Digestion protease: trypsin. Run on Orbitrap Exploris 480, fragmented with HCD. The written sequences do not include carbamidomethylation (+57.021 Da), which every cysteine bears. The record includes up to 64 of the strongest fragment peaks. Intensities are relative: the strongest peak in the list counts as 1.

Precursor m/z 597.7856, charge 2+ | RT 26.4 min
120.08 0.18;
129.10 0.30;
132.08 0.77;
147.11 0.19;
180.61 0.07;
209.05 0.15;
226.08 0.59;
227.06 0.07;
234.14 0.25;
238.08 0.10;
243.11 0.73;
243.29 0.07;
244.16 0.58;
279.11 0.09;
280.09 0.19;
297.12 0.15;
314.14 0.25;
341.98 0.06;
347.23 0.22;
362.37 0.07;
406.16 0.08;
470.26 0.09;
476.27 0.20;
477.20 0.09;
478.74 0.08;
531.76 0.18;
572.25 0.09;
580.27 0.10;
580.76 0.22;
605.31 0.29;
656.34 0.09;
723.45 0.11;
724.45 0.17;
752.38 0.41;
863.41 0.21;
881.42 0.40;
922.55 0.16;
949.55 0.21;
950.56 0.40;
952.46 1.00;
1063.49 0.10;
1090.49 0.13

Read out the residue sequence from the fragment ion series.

Charge 2+ and m/z 597.7856 put the neutral mass of the precursor at 1193.557 Da.

y series, reading in from the C-terminus, initial value water plus a proton (19.018):
y1 147.11: +128.09 = K
y2 234.14: +87.03 = S
y3 347.23: +113.09 = L/I
y4 476.27: +129.04 = E
y5 605.31: +129.04 = E
y6 752.38: +147.07 = F
y7 881.42: +129.04 = E
y8 952.46: +71.04 = A
From the last y ion up to MH+: 242.10 = tentatively N + Q, order unknown

b ions: N-terminus first, starting mass one proton (1.007):
b2 243.11: +242.10 = tentatively N + Q, order unknown
b3 314.14: +71.03 = A

These steps get as far as [242.10 Da]AEFEELSK, leaving the gaps open. L = Leu or Ile.

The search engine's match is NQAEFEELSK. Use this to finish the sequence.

NQ accounts for the 242.10 gap (calc. 242.102).
Calculated mass 1193.556 Da; observed 1193.557 Da.

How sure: high
Peak assignments:
147.11: y1
234.14: y2
347.23: y3
476.27: y4
605.31: y5
752.38: y6
881.42: y7
952.46: y8
243.11: b2
314.14: b3
129.10: y1-H2O
863.41: y7-H2O
1063.49: y9-NH3
531.76: y9-H2O(2+)
226.08: b2-NH3
297.12: b3-NH3
406.16: int. EFE
477.20: int. AEFE
120.08: imm. F